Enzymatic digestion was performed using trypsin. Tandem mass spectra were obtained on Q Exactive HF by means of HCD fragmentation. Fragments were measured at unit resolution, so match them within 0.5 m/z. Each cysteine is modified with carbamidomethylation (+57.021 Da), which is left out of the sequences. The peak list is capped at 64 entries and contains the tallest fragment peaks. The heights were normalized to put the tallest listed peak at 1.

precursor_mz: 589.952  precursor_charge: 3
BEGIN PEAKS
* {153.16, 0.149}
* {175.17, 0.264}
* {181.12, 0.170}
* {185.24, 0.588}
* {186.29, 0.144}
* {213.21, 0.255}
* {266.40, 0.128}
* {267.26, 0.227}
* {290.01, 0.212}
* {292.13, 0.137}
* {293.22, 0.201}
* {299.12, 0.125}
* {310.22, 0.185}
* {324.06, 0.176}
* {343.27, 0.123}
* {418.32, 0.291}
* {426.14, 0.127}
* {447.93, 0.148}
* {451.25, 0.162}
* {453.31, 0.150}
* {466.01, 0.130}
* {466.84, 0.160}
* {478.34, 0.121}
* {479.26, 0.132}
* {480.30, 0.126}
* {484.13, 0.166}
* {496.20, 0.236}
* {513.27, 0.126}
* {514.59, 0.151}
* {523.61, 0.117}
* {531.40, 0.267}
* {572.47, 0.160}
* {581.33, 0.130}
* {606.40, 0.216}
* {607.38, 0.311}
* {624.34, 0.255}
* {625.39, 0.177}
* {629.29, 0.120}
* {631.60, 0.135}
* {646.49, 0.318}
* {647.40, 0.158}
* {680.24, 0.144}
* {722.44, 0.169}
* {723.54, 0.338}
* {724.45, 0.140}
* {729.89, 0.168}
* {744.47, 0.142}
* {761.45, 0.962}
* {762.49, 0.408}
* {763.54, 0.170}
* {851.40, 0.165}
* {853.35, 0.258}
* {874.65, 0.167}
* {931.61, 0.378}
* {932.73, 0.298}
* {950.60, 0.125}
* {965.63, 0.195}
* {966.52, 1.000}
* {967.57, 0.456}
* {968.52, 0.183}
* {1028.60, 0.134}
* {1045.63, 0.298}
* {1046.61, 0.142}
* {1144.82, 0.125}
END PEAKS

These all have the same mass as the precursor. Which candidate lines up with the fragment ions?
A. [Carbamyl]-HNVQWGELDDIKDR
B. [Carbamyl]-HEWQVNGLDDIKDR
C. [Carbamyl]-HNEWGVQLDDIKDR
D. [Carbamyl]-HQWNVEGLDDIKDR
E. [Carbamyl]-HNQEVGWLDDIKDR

B, namely [Carbamyl]-HEWQVNGLDDIKDR. Matched b and y ion counts: 11 for A, 22 for B, 11 for C, 14 for D and 11 for E.

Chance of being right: 90%
Peak labels: 153.16 (a1) | 175.17 (y1) | 181.12 (b1) | 266.40 (y4^2) | 310.22 (b2) | 418.32 (y3) | 447.93 (b7^2) | 496.20 (b3) | 523.61 (y9^2) | 531.40 (y4) | 607.38 (b4-17) | 624.34 (b4) | 646.49 (y5) | 647.40 (y5+i) | 723.54 (b5) | 724.45 (b5+i) | 729.89 (y12^2) | 744.47 (y6-17) | 761.45 (y6) | 762.49 (y6+i) | 874.65 (y7) | 931.61 (y8) | 1028.60 (y9-17) | 1045.63 (y9) | 1046.61 (y9+i)